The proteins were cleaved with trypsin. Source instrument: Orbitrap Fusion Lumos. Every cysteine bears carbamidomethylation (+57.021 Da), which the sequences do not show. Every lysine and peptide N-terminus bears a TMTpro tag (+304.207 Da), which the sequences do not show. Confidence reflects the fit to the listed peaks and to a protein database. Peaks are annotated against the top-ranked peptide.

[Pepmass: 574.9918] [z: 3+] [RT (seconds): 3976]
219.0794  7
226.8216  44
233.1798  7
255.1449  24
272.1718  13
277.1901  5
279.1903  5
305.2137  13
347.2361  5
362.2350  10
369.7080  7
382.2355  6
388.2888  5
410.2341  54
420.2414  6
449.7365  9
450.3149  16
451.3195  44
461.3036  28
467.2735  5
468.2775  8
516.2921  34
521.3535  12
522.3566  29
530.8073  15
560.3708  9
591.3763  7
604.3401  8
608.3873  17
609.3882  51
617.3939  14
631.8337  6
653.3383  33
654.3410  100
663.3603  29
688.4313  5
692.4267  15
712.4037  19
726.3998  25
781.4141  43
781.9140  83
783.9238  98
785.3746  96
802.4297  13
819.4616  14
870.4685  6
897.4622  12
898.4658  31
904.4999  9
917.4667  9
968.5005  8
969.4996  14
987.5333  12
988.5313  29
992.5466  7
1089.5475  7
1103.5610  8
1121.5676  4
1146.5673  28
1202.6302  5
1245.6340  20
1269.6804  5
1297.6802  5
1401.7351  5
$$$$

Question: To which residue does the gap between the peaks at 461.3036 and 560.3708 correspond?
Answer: The step is 99.0672; valine (V) has residue mass 99.0684 and matches it.

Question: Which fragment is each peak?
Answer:
ion	m/z
y2	272.1718
y4	516.2921
y5	663.3603
y6	819.4616
y6++	410.2341
y11++	631.8337
b1	362.2350
b2	461.3036
b3	560.3708
b4	617.3939
b7	904.4999
b8++	530.8073
b9++	604.3401
b11++	726.3998
y2-NH3	255.1449
y6-NH3	802.4297
y7-NH3	917.4667
y9-NH3	1089.5475
y10-NH3	1146.5673
y11-NH3	1245.6340
whole tag	305.2137

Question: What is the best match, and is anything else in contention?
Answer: GVVGTADRFPFPR, 99%
Likely also present: YADMLAM[+15.9949]SAK, 3+, precursor 575.65. Ions: y1 451.3195, y2 522.3566, y3 609.3882, b3 654.3410, b5 898.4658, b6 969.4996